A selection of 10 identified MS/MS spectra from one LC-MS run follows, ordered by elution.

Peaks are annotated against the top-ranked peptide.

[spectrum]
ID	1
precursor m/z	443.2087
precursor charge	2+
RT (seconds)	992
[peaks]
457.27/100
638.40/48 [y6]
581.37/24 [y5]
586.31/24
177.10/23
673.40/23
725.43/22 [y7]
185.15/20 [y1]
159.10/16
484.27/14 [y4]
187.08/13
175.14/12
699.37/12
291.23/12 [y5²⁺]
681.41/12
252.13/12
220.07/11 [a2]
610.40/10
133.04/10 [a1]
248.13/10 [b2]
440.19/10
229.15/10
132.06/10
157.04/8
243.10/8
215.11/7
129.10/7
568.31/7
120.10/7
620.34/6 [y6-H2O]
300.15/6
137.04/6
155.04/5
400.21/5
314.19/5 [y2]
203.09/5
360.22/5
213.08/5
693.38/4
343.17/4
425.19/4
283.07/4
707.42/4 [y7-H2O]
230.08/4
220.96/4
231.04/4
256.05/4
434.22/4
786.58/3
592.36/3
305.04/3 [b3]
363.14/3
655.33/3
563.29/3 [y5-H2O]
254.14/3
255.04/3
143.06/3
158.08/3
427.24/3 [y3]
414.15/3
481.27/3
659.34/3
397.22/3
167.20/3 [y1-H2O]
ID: C[+57.0215]SGPGLER[+10.0083], 99%

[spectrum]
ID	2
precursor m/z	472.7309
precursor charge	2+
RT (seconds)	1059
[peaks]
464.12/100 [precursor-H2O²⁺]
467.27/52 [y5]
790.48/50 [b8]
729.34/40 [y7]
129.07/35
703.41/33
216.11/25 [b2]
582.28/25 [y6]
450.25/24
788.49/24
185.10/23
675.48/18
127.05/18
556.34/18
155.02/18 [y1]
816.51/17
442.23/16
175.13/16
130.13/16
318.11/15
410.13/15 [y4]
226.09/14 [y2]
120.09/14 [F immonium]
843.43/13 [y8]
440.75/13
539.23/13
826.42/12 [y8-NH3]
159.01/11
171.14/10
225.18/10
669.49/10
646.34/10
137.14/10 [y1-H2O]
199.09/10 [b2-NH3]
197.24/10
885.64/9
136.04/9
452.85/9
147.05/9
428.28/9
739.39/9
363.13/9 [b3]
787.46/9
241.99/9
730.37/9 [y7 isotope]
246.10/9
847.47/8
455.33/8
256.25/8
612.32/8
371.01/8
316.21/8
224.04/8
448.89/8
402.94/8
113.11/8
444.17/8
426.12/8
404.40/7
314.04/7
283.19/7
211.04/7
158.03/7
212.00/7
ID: TNFDGPSAK[+8.0142], 99%

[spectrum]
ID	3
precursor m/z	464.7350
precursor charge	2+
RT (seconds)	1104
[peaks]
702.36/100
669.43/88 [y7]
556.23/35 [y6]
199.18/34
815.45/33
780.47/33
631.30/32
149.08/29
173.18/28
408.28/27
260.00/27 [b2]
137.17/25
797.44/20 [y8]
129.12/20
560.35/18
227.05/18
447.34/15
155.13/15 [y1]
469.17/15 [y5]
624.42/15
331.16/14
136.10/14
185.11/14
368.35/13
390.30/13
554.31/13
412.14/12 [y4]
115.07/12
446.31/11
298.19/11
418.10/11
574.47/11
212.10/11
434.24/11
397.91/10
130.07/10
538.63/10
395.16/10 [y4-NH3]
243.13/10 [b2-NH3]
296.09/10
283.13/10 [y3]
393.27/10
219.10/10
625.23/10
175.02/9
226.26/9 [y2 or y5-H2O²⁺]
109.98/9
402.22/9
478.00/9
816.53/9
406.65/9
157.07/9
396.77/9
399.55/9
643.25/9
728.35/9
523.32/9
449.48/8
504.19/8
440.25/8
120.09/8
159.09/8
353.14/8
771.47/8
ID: MQLSGEGAK[+8.0142], 99%

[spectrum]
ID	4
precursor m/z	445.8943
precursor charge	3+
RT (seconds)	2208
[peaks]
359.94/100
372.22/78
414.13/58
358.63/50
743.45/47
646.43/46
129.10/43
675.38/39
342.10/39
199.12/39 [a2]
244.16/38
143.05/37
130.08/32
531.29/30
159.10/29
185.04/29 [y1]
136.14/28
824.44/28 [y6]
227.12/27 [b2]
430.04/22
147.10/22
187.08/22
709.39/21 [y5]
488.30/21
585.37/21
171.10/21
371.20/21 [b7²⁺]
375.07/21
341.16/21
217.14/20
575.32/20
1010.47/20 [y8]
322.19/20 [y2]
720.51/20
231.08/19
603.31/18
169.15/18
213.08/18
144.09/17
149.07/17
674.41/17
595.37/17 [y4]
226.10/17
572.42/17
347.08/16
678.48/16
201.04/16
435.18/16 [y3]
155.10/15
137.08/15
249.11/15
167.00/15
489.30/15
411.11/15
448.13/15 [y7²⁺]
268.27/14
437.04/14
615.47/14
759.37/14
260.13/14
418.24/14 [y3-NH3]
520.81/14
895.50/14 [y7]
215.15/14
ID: LLVDADNC[+57.0215]LHR[+10.0083], 90%

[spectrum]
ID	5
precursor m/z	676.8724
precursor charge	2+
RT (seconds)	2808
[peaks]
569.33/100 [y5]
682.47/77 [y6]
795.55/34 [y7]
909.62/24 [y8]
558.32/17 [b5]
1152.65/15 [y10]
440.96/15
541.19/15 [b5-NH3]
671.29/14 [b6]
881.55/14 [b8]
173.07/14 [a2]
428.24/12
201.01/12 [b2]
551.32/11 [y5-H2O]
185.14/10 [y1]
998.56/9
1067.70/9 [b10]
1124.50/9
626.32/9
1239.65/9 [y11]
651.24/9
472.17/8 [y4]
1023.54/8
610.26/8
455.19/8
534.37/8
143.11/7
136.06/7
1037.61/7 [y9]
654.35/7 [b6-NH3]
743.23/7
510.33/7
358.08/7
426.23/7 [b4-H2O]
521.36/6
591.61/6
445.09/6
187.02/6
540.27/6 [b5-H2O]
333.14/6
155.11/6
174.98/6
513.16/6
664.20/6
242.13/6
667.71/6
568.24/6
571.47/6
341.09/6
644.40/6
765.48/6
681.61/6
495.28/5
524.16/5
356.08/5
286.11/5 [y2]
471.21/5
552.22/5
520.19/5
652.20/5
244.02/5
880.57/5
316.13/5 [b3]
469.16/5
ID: ISDQNIIPSVTR[+10.0083], 99%

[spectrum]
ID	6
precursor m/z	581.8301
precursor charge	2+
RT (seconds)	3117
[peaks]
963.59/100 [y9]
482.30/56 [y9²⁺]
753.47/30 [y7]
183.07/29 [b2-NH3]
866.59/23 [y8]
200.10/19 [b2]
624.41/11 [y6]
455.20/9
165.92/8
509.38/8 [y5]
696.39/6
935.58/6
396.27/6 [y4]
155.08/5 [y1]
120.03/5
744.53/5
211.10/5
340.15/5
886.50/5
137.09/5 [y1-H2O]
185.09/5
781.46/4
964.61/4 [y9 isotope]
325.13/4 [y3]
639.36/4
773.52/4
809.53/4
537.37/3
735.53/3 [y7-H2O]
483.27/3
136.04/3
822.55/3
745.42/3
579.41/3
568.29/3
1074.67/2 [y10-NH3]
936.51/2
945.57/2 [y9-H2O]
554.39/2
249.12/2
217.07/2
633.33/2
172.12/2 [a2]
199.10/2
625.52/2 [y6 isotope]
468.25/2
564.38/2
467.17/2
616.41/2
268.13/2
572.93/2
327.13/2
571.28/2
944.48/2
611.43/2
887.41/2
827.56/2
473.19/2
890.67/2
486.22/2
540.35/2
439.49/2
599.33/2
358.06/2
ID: AQPLEDLAGLK[+8.0142], 99%

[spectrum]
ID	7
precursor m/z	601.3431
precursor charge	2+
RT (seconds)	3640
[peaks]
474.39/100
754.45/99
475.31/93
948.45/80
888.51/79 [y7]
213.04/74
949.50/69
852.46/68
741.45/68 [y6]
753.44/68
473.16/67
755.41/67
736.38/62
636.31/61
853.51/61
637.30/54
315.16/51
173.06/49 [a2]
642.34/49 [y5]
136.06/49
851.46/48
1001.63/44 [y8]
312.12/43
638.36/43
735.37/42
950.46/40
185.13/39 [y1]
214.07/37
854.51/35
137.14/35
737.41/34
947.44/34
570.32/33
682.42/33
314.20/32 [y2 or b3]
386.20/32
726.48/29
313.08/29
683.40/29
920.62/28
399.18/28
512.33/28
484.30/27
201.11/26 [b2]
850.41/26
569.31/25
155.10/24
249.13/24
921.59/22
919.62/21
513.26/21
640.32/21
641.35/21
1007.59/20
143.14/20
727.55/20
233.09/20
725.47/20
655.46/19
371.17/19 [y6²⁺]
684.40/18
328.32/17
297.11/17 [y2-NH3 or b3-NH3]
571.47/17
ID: SLLFVNTLER[+10.0083], 85%

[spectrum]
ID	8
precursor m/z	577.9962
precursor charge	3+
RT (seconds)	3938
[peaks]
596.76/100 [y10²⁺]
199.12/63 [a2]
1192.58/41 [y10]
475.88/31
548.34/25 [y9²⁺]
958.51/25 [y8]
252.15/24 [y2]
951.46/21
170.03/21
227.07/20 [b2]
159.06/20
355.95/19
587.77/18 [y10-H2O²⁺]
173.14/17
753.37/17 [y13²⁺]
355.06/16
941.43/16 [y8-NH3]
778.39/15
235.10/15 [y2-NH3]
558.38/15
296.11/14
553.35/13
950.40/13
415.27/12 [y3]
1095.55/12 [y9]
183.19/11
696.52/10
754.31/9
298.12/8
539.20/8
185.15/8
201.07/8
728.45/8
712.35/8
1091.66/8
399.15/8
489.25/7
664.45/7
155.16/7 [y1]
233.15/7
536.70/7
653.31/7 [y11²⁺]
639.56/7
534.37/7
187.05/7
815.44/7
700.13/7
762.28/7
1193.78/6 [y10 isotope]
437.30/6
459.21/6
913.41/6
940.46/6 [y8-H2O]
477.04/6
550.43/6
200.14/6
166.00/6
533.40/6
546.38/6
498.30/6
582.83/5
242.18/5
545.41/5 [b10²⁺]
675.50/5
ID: LLLSIPHSDLLDYPK[+8.0142], 99%

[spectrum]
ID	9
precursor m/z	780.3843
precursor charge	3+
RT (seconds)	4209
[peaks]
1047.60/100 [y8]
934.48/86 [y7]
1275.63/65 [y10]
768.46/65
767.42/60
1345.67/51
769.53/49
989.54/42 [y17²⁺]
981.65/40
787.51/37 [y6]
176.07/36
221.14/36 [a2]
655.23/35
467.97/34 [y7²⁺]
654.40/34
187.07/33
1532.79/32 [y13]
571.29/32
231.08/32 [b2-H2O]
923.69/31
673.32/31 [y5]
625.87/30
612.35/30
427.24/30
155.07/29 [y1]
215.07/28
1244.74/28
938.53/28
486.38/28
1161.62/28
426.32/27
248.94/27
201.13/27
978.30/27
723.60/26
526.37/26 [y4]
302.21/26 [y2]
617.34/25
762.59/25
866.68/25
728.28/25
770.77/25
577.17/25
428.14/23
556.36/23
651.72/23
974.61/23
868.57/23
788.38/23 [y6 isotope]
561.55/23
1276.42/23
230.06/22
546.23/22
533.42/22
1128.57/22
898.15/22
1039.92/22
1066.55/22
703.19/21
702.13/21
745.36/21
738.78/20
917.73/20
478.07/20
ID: FTLTQSEADADILFNFSHFK[+8.0142], 99%

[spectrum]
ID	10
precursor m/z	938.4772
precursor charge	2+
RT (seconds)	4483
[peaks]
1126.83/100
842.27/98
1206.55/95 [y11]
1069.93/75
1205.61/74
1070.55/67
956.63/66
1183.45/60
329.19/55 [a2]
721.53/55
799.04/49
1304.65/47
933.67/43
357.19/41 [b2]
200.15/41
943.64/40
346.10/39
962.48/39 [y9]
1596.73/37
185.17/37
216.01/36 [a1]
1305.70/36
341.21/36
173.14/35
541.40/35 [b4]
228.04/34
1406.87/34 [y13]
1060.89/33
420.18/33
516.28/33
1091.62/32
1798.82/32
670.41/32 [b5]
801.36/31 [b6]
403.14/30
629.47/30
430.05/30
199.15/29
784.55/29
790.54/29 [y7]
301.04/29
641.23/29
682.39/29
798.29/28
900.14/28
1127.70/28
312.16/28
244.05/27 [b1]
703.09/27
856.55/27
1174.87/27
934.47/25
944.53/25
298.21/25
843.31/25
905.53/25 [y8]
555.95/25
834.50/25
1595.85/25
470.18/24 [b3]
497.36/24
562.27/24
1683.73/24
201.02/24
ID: [+57.0215]-WLLAEMLGDLSDSQLK, 90%

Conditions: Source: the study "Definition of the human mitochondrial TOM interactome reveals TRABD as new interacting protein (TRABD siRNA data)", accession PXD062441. Species: Homo sapiens. Sample conditions: strain: HEK293 Flp-In T-REx; material: whole cell lysate; medium: SILAC DMEM high glucose with 10% dialyzed FBS; time: 72 h after siRNA transfection; silac mix: TRABD siRNA versus non-targeting siRNA. The proteins had been digested by trypsin. Spectra were acquired by HCD fragmentation; the instrument was Orbitrap Ascend. Fragment masses are of low resolution, good to about 0.5 m/z.